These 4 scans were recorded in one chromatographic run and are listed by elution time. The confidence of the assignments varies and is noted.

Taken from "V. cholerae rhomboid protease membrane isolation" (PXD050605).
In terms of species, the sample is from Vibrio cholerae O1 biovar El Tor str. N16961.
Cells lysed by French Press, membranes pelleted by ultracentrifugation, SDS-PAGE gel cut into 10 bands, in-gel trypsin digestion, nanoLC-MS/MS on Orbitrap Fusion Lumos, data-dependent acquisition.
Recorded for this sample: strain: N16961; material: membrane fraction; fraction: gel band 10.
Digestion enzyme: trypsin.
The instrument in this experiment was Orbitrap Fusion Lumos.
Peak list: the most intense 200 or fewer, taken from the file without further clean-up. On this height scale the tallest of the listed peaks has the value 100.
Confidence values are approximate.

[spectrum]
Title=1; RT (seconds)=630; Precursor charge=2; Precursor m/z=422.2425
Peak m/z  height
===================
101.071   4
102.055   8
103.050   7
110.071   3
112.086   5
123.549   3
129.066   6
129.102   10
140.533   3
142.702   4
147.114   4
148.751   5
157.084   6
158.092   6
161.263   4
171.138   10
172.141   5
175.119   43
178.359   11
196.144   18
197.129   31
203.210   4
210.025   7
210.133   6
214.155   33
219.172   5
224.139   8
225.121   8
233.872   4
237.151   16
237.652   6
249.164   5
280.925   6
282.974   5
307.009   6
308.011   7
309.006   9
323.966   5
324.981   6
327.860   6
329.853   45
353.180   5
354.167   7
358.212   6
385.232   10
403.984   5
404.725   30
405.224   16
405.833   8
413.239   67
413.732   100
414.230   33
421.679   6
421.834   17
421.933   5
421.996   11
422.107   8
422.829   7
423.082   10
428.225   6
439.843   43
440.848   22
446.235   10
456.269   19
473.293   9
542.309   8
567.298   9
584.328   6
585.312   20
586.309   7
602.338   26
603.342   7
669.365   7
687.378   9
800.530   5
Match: QIEAARR
Confidence: favoured, 80%
Explained peaks:
- 101.071: a1
- 102.055: E immonium
- 112.086: R-NH3 immonium
- 158.092: y1-NH3
- 175.119: y1
- 214.155: a2
- 224.139: b2-H2O
- 225.121: b2-NH3
- 237.151: y4++
- 237.652: y4++ 13C
- 353.180: b3-H2O
- 354.167: b3-NH3
- 358.212: y6++
- 385.232: y3-NH3
- 413.239: precursor-H2O++
- 413.732: precursor-NH3++
- 414.230: precursor-NH3++ 13C
- 428.225: internal EAAR
- 456.269: y4-NH3
- 473.293: y4
- 584.328: y5-H2O
- 585.312: y5-NH3
- 602.338: y5
- 603.342: y5 13C
- 669.365: b6

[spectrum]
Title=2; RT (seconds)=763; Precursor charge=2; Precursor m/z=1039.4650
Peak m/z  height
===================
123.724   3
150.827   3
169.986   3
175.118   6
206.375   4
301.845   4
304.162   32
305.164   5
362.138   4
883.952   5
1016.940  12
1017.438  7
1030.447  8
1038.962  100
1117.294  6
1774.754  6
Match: VC[Carbamidomethyl]C[Carbamidomethyl]DGEDQQALITGLNER
Confidence: outside chance, 35%
Explained peaks:
- 175.118: y1
- 304.162: y2
- 305.164: y2 13C
- 1030.447: precursor-H2O++
- 1774.754: b16

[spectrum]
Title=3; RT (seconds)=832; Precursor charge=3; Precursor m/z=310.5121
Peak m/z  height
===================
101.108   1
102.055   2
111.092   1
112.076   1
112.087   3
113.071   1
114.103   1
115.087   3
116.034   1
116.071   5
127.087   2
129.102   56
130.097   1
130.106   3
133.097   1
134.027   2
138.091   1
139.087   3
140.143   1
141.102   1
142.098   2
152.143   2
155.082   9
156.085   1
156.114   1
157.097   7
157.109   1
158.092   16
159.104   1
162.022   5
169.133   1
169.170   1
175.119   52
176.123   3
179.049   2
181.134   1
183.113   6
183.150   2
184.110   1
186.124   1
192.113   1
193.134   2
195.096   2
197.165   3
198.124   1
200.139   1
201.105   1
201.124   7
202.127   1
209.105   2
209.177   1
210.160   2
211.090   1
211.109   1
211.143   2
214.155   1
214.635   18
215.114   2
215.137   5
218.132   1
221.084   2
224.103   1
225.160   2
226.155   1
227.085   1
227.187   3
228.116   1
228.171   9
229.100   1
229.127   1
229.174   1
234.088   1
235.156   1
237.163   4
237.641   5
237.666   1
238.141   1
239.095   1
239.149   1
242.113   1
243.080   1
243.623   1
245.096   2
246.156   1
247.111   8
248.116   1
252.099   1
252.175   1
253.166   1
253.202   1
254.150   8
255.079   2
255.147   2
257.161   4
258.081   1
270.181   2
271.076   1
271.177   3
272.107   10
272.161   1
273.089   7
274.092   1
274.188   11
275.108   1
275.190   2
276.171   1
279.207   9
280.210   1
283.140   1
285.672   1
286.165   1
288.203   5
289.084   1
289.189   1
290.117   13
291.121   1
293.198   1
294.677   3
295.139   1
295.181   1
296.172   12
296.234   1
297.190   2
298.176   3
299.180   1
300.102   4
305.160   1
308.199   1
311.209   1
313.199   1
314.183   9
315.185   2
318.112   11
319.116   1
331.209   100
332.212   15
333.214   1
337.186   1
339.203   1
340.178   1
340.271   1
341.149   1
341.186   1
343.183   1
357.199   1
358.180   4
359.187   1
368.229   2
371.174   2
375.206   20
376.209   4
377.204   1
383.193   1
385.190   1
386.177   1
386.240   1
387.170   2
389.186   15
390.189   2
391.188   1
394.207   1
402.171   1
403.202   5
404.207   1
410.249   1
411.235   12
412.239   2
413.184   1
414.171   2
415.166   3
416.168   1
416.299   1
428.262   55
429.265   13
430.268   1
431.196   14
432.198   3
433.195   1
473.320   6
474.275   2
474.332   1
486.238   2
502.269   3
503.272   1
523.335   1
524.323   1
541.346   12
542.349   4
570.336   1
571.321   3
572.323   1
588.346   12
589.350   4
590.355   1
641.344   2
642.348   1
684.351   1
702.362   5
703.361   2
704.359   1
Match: unassigned

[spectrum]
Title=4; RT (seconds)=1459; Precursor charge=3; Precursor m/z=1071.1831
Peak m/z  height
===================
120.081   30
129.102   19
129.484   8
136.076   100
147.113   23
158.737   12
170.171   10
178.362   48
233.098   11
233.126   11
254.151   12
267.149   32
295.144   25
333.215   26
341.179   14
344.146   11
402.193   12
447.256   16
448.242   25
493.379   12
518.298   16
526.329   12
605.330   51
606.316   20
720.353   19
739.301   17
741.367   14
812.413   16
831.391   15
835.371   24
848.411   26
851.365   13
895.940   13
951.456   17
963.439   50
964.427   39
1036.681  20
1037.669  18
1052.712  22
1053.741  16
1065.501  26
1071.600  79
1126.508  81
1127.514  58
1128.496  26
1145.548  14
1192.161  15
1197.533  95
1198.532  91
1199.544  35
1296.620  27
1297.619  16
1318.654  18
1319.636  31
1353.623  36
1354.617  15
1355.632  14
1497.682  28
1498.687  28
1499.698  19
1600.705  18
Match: no reliable match
Some peaks fit a peptide that may have been co-isolated: FFGNTGDIVNLGTYLTGSGVAYDQDSANSVK/3 at m/z 1070.85, with y1 147.113, b2 295.144, y3 333.215, y4 447.256, y6 605.330, y7 720.353, b7 739.301, y8 848.411, b9 951.456, y9 963.439, b10 1065.501, y10 1126.508, y11 1197.533, y13 1353.623, y15 1497.682